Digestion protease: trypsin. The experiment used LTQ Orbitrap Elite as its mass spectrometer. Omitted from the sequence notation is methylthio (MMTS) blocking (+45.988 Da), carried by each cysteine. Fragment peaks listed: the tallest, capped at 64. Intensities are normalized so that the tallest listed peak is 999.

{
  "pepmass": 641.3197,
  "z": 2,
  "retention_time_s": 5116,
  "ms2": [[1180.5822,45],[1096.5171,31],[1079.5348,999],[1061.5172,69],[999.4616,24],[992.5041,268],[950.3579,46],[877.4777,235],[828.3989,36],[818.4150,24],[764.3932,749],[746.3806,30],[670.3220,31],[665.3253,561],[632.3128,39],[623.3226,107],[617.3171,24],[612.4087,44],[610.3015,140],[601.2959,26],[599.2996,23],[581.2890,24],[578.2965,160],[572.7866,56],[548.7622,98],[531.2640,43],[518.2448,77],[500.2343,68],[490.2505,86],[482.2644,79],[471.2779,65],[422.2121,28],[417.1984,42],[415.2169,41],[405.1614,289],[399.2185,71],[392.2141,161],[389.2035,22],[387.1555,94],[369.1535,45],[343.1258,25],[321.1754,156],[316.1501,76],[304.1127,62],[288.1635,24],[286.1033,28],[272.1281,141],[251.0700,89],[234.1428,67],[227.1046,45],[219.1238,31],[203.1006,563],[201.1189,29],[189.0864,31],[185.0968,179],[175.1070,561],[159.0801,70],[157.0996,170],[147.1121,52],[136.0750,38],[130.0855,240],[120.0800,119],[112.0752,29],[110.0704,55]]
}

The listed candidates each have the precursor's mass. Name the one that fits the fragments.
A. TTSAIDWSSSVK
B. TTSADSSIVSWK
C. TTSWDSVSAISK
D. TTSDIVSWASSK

Pick D, TTSDIVSWASSK. The matched b and y ions number 5 for A, 5 for B, 6 for C and 15 for D.

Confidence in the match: confident, 99%
Explained peaks: {"130.0855": "y1-NH3+", "147.1121": "y1+", "175.1070": "a2+", "189.0864": "int(TS)", "203.1006": "b2+", "234.1428": "y2+", "286.1033": "int(TSD-H2O)", "304.1127": "int(TSD)", "316.1501": "int(SDI)", "321.1754": "y3+", "392.2141": "y4+", "405.1614": "b4+", "415.2169": "int(SDIV)", "417.1984": "int(TSDI)", "490.2505": "a5+", "500.2343": "b5-H2O+", "518.2448": "b5+", "531.2640": "y10-H2O++", "578.2965": "y5+", "599.2996": "b6-H2O+", "617.3171": "b6+", "632.3128": "precursor-H2O++", "665.3253": "y6+", "746.3806": "y7-H2O+", "764.3932": "y7+", "877.4777": "y8+", "992.5041": "y9+", "1061.5172": "y10-H2O+", "1079.5348": "y10+", "1180.5822": "y11+"}